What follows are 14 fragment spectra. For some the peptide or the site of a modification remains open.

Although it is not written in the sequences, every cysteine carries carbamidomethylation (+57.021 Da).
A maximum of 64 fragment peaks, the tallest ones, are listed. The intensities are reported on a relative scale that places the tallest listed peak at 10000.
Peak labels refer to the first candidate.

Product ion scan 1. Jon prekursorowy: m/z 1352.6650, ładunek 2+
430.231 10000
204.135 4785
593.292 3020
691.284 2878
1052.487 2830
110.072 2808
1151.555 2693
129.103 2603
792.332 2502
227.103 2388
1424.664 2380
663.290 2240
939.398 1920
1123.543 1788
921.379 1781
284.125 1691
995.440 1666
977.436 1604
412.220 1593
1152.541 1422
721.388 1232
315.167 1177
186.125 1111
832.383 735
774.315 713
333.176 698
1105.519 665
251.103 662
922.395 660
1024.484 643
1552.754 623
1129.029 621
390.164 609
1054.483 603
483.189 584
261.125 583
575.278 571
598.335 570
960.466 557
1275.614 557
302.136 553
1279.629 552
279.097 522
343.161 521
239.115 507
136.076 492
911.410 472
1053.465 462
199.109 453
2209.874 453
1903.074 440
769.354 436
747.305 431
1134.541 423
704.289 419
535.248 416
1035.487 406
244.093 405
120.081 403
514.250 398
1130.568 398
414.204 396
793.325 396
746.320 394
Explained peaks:
- 204.14: y2
- 333.18: y3
- 430.23: y4
- 593.29: y5
- 721.39: y6
- 1424.66: y12
- 1552.75: y13
- 279.10: b2
- 483.19: b4
- 691.28: b6
- 792.33: b7
- 939.40: b8
- 1052.49: b9
- 1151.56: b10
- 1279.63: b11
- 129.10: y1-H2O
- 186.13: y2-H2O
- 315.17: y3-H2O
- 412.22: y4-H2O
- 575.28: y5-H2O
- 1130.57: y20-H2O²⁺
- 774.32: b7-H2O
- 921.38: b8-H2O
- 1129.03: b19-NH3²⁺
- 251.10: a2
- 663.29: a6
- 911.41: a8
- 1024.48: a9
- 199.11: int. PE-CO
- 227.10: int. PE
- 239.12: int. HT
- 244.09: int. NE
- 261.13: int. YP
- 284.13: int. PEG
- 390.16: int. PEY
- 535.25: int. NEKY
- 704.29: int. PEYANE
- 110.07: imm. H
- 120.08: imm. F
- 136.08: imm. Y
Match: DYFGAHTFLVKPEYANEKYPEGK with an M+1 precursor - confident, 99%
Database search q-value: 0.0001; Stretches of unproven order: D1-Y2, F3-G4, A5-H6, P12-E17, G22-K23

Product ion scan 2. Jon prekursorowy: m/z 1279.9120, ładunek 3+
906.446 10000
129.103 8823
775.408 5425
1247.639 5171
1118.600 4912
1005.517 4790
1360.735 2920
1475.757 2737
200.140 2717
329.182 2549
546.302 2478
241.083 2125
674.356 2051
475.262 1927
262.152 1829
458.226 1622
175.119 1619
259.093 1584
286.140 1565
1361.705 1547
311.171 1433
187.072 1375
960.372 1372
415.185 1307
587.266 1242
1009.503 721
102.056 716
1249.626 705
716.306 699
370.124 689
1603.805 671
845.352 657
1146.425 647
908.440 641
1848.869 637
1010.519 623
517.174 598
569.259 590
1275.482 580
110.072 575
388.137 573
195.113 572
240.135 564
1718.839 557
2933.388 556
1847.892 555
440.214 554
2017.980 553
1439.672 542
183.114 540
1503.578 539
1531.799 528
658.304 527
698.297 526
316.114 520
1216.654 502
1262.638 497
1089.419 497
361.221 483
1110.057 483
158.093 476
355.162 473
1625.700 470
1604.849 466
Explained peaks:
- 175.12: y1
- 262.15: y2
- 361.22: y3
- 475.26: y4
- 546.30: y5
- 674.36: y6
- 775.41: y7
- 906.45: y8
- 1005.52: y9
- 1118.60: y10
- 1247.64: y11
- 1360.74: y12
- 1475.76: y13
- 1847.89: y16
- 1009.50: y18²⁺
- 200.14: b2
- 329.18: b3
- 458.23: b4
- 587.27: b5
- 716.31: b6
- 845.35: b7
- 960.37: b8
- 1089.42: b9
- 1146.43: b10
- 1275.48: b11
- 1503.58: b13
- 158.09: y1-NH3
- 183.11: b2-NH3
- 311.17: b3-H2O
- 440.21: b4-H2O
- 569.26: b5-H2O
- 698.30: b6-H2O
- 187.07: int. EG
- 241.08: int. EE-H2O
- 259.09: int. EE
- 286.14: int. VDA
- 316.11: int. EGE
- 370.12: int. EEE-H2O
- 388.14: int. EEE
- 415.19: int. GEEV
- 517.17: int. EEEE
- 102.06: imm. E
Match: AKEEEEEDEGEEVDAEGIEDKDIELVMTQANVSR with an M+2 precursor - confident, 99%
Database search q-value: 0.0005; Stretches of unproven order: A1-K2, E12-V13, D14-E16, G17-I18, E19-K21

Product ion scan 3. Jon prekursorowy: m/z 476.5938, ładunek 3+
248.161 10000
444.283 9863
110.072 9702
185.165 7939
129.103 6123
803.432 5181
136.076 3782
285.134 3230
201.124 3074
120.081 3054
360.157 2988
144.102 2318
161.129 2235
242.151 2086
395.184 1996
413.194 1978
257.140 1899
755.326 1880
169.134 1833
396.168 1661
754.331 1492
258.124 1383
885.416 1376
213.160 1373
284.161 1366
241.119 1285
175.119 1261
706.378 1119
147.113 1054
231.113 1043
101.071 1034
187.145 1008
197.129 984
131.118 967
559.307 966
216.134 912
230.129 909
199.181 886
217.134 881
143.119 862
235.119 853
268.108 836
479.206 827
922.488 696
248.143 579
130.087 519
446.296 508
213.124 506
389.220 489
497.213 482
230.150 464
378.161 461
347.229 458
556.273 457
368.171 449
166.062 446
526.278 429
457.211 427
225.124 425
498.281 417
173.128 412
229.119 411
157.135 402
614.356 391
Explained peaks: no ion series assigned
Match: no peptide assigned

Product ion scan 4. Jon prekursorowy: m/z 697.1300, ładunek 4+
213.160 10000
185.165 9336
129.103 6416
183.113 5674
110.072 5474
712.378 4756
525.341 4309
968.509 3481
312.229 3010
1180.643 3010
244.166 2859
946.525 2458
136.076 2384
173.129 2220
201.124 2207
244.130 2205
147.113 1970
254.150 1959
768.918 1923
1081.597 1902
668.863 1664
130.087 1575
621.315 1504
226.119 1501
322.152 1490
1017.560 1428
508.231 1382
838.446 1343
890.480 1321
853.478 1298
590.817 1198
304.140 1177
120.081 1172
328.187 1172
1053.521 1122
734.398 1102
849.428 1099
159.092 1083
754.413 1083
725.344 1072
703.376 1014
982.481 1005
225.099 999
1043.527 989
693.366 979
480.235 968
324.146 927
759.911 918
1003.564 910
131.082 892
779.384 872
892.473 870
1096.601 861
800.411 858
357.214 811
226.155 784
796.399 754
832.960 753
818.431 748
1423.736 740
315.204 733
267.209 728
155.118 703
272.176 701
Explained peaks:
- 147.11: y1
- 693.37: y7
- 946.53: y9
- 1017.56: y10
- 1180.64: y11
- 590.82: y11²⁺
- 668.86: y13²⁺
- 1423.74: y14
- 712.38: y14²⁺
- 768.92: y15²⁺
- 832.96: y16²⁺
- 890.48: y17²⁺
- 1003.56: y19²⁺
- 1096.60: y20²⁺
- 838.45: y23³⁺
- 201.12: b2
- 779.38: b7
- 892.47: b8
- 968.51: b18²⁺
- 129.10: y1-H2O
- 130.09: y1-NH3
- 703.38: y14-H2O²⁺
- 759.91: y15-H2O²⁺
- 183.11: b2-H2O
- 254.15: b3-H2O
- 173.13: a2
- 244.17: a3
- 225.10: int. SH
- 226.12: int. AGP
- 244.13: int. DK
- 304.14: int. PSH-H2O
- 322.15: int. PSH
- 324.15: int. HW
- 357.21: int. LDK
- 508.23: int. PSHW
- 621.32: int. PSHWL
- 734.40: int. PSHWLL
- 110.07: imm. H
- 136.08: imm. Y
- 159.09: imm. W
Match: LSAPSHWLLDKLSGVYAPRPSAGPHK with an M+1 precursor - confident, 98%
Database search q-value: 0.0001; Stretches of unproven order: L1-S2, P4-H6, G14-V15, P20-H25

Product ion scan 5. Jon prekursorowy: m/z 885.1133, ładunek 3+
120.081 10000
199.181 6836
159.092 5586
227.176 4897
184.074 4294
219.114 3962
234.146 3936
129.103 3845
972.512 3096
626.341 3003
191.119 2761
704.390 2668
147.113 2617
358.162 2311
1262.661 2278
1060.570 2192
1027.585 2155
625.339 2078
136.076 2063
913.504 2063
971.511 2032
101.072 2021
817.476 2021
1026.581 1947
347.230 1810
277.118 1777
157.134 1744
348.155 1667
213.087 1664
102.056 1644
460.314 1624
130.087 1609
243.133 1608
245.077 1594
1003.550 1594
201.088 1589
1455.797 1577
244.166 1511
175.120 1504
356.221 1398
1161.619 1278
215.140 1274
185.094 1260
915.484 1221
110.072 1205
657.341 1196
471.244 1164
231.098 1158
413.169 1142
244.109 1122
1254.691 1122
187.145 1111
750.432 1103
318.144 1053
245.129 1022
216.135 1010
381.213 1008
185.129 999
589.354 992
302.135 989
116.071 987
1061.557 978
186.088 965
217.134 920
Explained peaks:
- 147.11: y1
- 234.15: y2
- 347.23: y3
- 460.31: y4
- 589.35: y5
- 704.39: y6
- 817.48: y7
- 1003.55: y8
- 1060.57: y9
- 1161.62: y10
- 1262.66: y11
- 227.18: b2
- 356.22: b3
- 657.34: b6
- 129.10: y1-H2O
- 130.09: y1-NH3
- 216.14: y2-H2O
- 199.18: a2
- 187.15: int. TI-CO
- 191.12: int. AF-CO
- 201.09: int. EA
- 213.09: int. ET-H2O
- 215.14: int. TI
- 219.11: int. AF
- 231.10: int. ET
- 243.13: int. LE
- 244.11: int. GW
- 245.08: int. DE
- 277.12: int. FE
- 302.14: int. TEA
- 348.16: int. EAF
- 358.16: int. LDE
- 471.24: int. LDEL
- 102.06: imm. E
- 120.08: imm. F
- 159.09: imm. W
Match: LLETEAFEENTITTGWLDELISK with an M+1 precursor - leaning, 80%; or LLETEAFEEN[Deamidated]TITTGWLDELISK - doubtful, 15%
The extra dalton could be deamidation or an isotope peak.

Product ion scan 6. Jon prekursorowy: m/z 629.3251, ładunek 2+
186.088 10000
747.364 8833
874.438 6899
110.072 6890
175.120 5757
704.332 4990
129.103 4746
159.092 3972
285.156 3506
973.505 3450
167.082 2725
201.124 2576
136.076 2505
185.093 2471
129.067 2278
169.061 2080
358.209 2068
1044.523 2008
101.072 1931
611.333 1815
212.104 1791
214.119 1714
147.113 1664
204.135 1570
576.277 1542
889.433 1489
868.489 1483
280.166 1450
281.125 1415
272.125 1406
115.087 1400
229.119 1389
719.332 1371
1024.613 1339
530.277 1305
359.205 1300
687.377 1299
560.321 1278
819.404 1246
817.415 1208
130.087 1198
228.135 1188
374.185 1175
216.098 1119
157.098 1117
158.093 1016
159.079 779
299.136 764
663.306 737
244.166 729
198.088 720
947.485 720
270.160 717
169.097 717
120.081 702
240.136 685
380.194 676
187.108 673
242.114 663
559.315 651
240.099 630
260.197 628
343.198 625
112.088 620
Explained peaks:
- 175.12: y1
- 576.28: y5
- 704.33: y7
- 817.42: y8
- 874.44: y9
- 973.51: y10
- 186.09: b2
- 285.16: b3
- 169.06: b2-NH3
- 158.09: a2
- 228.14: int. GLG
- 101.07: imm. Q
- 112.09: imm. R-NH3
Match: GQVVGLGAGQQ[Deamidated]SR - tentative, 50%; or GQVVGLGAGQ[Deamidated]QSR - tentative, 45%
The fragments leave the site open.

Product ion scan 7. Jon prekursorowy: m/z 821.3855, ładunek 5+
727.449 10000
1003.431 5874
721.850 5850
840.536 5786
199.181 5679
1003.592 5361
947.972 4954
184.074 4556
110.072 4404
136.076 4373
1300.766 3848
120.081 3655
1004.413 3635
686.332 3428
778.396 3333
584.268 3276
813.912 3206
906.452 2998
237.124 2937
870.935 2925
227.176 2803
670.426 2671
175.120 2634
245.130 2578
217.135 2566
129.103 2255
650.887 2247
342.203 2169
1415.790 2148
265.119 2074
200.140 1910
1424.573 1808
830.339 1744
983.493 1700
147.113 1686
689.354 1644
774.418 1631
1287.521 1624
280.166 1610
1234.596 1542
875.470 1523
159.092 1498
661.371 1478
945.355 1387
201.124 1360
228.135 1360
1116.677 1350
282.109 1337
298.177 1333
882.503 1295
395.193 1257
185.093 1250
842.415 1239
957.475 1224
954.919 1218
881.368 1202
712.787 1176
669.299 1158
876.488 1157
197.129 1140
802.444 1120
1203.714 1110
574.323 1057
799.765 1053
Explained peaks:
- 175.12: y1
- 584.27: y4
- 830.34: y6
- 945.36: y7
- 1287.52: y10
- 1424.57: y11
- 712.79: y11²⁺
- 881.37: y14²⁺
- 954.92: y15²⁺
- 1003.43: y16²⁺
- 669.30: y16³⁺
- 774.42: b6
- 875.47: b7
- 1234.60: b10
- 686.33: b11²⁺
- 721.85: b12²⁺
- 778.40: b13²⁺
- 813.91: b14²⁺
- 842.42: b15²⁺
- 870.94: b16²⁺
- 906.45: b17²⁺
- 947.97: b18-H2O²⁺
- 983.49: b19-H2O²⁺
- 201.12: int. VT
- 217.14: int. PF-CO
- 245.13: int. PF
- 342.20: int. IEV
- 110.07: imm. H
- 120.08: imm. F
Match: RFIEVETPMMHAIAGGATALPFVTHHNDLDMDMFMR with an M+1 precursor - confident, 99%
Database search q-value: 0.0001; Stretches of unproven order: R1-E6, P8-M10, T18-L20, V23-H25, N27-L29, M31-D32, M33-M35

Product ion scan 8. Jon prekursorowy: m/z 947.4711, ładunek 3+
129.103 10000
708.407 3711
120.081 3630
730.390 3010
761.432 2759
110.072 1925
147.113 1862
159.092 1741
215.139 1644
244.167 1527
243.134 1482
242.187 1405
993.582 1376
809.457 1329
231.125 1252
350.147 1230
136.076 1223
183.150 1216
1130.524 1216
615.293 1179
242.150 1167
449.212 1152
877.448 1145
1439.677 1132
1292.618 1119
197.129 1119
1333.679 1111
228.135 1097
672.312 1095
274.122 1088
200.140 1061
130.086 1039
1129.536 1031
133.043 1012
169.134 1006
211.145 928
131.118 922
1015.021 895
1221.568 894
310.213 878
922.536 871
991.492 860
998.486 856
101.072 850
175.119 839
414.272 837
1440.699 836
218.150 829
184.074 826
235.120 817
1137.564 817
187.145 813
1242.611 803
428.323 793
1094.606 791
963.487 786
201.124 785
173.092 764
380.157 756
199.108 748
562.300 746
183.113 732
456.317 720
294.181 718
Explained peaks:
- 147.11: y1
- 708.41: y6
- 809.46: y7
- 922.54: y8
- 993.58: y9
- 1094.61: y10
- 998.49: b8
- 1129.54: b9
- 1242.61: b10
- 129.10: y1-H2O
- 130.09: y1-NH3
- 242.19: y2-H2O
- 350.15: int. PHD
- 449.21: int. PHDV
- 562.30: int. PHDVL
- 110.07: imm. H
- 120.08: imm. F
- 133.04: imm. C(cam)
Match: KHFVLEEDMLEVDCTALTPHDVLK with an M+1 precursor - fairly confident, 90%
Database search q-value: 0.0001; Stretches of unproven order: K1-D8, E11-C14, P19-L23

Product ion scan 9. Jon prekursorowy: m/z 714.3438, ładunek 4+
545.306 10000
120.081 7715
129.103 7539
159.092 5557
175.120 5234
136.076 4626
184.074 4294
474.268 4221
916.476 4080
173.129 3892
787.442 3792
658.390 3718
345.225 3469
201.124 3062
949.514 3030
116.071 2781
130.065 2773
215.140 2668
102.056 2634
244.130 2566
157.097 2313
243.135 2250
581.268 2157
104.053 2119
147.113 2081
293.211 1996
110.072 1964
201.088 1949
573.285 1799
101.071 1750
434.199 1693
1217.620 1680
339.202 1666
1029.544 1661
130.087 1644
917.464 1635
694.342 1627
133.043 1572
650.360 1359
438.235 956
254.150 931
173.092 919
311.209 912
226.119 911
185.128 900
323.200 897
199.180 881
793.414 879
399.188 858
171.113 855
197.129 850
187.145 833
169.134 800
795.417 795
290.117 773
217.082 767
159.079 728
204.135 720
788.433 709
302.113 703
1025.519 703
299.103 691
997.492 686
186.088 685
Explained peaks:
- 175.12: y1
- 345.23: y3
- 474.27: y4
- 545.31: y5
- 658.39: y6
- 787.44: y7
- 916.48: y8
- 157.10: b2
- 244.13: b3
- 573.29: b6
- 226.12: b3-H2O
- 339.20: b4-H2O
- 129.10: a2
- 171.11: int. AV
- 173.09: int. AE-CO
- 173.13: int. SI-CO
- 185.13: int. LA
- 187.15: int. IT-CO
- 197.13: int. IT-H2O
- 201.09: int. AE
- 201.12: int. SI
- 215.14: int. IT
- 217.08: int. TD
- 243.14: int. LE
- 302.11: int. DW
- 102.06: imm. E
- 133.04: imm. C(cam)
- 159.09: imm. W
Match: GVSITDACIDWESTVSTLEELAEAVR with an M+3 precursor - fairly confident, 90%
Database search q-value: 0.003; Stretches of unproven order: G1-V2, I4-D6, A7-L18, A24-V25

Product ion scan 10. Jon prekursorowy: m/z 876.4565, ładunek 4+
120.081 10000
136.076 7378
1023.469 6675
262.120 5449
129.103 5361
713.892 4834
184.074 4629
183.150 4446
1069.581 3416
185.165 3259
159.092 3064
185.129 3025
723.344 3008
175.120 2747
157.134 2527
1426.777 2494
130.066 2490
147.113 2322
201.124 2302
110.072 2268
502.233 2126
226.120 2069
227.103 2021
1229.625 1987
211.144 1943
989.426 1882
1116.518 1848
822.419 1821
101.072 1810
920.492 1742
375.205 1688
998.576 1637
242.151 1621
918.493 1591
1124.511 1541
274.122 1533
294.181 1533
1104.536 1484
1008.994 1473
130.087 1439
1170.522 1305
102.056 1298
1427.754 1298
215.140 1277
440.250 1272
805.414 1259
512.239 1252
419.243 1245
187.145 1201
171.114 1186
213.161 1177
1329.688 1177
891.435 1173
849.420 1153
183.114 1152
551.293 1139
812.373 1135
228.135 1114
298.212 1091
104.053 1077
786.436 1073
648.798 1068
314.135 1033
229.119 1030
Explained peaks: no ion series assigned
Match: no peptide assigned

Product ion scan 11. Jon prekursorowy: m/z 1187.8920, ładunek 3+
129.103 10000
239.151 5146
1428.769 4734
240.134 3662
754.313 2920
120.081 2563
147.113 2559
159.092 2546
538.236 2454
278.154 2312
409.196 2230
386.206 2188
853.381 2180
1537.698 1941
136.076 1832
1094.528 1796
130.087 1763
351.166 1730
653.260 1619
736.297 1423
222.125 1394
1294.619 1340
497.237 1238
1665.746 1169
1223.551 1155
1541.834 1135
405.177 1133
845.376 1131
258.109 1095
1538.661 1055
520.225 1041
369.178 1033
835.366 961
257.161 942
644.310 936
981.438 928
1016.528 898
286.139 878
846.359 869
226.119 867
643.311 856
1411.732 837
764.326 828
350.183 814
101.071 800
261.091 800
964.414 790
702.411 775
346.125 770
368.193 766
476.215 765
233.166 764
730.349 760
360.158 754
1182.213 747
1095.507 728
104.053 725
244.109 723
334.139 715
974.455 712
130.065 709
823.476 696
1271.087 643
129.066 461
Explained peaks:
- 147.11: y1
- 278.15: y2
- 409.20: y3
- 538.24: y4
- 653.26: y5
- 754.31: y6
- 853.38: y7
- 981.44: y8
- 1094.53: y9
- 1223.55: y10
- 1294.62: y11
- 1537.70: y13
- 1271.09: y22²⁺
- 257.16: b2
- 386.21: b3
- 129.10: y1-H2O
- 130.09: y1-NH3
- 520.23: y4-H2O
- 736.30: y6-H2O
- 835.37: y7-H2O
- 964.41: y8-NH3
- 974.46: y17-NH3²⁺
- 239.15: b2-H2O
- 240.13: b2-NH3
- 120.08: b2-H2O²⁺
- 368.19: b3-H2O
- 369.18: b3-NH3
- 497.24: b4-NH3
- 643.31: b5-H2O
- 644.31: b5-NH3
- 730.35: b6-H2O
- 845.38: b7-H2O
- 846.36: b7-NH3
- 101.07: a1
- 244.11: int. GW
- 258.11: int. EQ
- 261.09: int. EM
- 346.13: int. TDE
- 405.18: int. EQF
- 104.05: imm. M
- 136.08: imm. Y
- 159.09: imm. W
Match: QKEQFSDGVGYGWIDALKDQAELQVTDEMMK with an M+2 precursor - fairly confident, 95%
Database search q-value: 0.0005; Stretches of unproven order: Q1-K2, Q4-V9, G10-K18, D19-Q20

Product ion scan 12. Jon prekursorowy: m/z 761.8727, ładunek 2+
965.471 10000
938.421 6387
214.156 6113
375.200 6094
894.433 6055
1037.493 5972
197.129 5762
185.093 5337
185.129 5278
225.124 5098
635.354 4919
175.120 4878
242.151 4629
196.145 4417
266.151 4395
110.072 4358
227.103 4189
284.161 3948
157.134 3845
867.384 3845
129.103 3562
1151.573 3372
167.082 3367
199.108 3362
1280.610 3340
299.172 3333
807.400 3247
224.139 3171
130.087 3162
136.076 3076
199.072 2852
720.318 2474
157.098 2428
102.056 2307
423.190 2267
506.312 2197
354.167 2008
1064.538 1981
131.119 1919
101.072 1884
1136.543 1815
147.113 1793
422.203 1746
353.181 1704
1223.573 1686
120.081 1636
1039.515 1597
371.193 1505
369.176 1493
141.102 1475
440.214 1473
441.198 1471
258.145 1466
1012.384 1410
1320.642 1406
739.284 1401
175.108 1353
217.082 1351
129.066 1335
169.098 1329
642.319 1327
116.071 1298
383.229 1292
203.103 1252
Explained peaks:
- 175.12: y1
- 375.20: y3
- 720.32: y6
- 867.38: y7
- 938.42: y8
- 1037.49: y9
- 1136.54: y10
- 1223.57: y11
- 1320.64: y12
- 203.10: b2
- 185.09: b2-H2O
- 369.18: b4-H2O
- 175.11: a2
- 266.15: int. PSV-H2O
- 284.16: int. PSV
- 383.23: int. PSVV
- 102.06: imm. E
- 120.08: imm. F
Match: TTPSVVAFTEDGE[Methyl]R - fairly confident, 85%
Mass error: -0.2 ppm; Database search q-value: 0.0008; Stretches of unproven order: T9-D11, G12-E13

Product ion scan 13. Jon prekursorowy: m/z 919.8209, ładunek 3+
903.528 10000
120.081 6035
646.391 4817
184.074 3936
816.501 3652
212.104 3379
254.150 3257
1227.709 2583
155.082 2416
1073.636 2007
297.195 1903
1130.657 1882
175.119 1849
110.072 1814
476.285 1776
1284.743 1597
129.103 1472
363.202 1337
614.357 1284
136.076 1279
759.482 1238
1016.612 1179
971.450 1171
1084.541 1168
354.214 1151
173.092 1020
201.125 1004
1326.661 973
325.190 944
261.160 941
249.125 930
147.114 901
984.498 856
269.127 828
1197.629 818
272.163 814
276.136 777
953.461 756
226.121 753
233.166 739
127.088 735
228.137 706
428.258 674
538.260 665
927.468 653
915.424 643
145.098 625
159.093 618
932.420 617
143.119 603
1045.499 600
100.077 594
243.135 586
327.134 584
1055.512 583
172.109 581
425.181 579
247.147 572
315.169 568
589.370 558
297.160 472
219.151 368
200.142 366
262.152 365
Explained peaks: no ion series assigned
Match: none found

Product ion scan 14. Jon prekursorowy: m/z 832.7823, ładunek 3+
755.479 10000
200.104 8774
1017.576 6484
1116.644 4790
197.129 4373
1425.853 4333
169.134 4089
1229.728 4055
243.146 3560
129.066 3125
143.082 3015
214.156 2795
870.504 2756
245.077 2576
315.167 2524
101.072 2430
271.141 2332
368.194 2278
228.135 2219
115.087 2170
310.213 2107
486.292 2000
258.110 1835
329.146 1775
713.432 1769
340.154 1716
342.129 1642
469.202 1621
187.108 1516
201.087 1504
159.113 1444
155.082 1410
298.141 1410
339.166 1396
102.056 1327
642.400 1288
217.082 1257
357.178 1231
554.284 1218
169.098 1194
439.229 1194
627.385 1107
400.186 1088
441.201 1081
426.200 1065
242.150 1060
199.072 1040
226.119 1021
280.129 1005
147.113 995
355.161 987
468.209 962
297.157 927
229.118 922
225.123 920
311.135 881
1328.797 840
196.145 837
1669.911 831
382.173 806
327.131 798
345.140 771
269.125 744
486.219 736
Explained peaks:
- 147.11: y1
- 486.29: y4
- 642.40: y5
- 755.48: y6
- 870.50: y7
- 1017.58: y8
- 1116.64: y9
- 1229.73: y10
- 1328.80: y11
- 1425.85: y12
- 713.43: y12²⁺
- 1669.91: y14
- 143.08: b2
- 200.10: b3
- 271.14: b4
- 400.19: b5
- 382.17: b5-H2O
- 469.20: b6-H2O
- 115.09: a2
- 243.15: a4
- 129.07: int. AG
- 159.11: int. SV-CO
- 169.10: int. SV-H2O
- 169.13: int. PV-CO
- 187.11: int. SV
- 197.13: int. PV
- 199.07: int. ES-H2O
- 201.09: int. AE
- 214.16: int. QI-CO
- 217.08: int. ES
- 228.14: int. VQ
- 229.12: int. ID
- 242.15: int. QI
- 245.08: int. DE
- 258.11: int. GAE
- 297.16: int. SVQ-H2O
- 310.21: int. PVL
- 315.17: int. SVQ
- 329.15: int. AGAE
- 342.13: int. DEP
- 345.14: int. GAES
- 357.18: int. QID
- 441.20: int. DEPV
- 486.22: int. QIDE
- 101.07: imm. Q
- 102.06: imm. E
Match: AAGAESVQIDEPVLVFDLRPE[Methyl]VK - fairly confident, 85%
Mass error: -0.8 ppm; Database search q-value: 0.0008; Stretches of unproven order: S6-I9, D10-E11, P20-V22

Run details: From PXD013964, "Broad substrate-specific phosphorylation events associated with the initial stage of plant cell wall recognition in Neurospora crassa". Sample organism: Neurospora crassa. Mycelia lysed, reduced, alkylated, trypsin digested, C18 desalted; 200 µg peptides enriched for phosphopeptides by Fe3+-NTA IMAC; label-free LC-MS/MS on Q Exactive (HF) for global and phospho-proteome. Experimental condition: strain: FGSC 2489; genotype: wild type; medium: Vogel's salts, pre-grown on 2% sucrose; treatment: cellobiose; dose: 0.5%; time: 2 minute. The enzyme used for digestion was trypsin.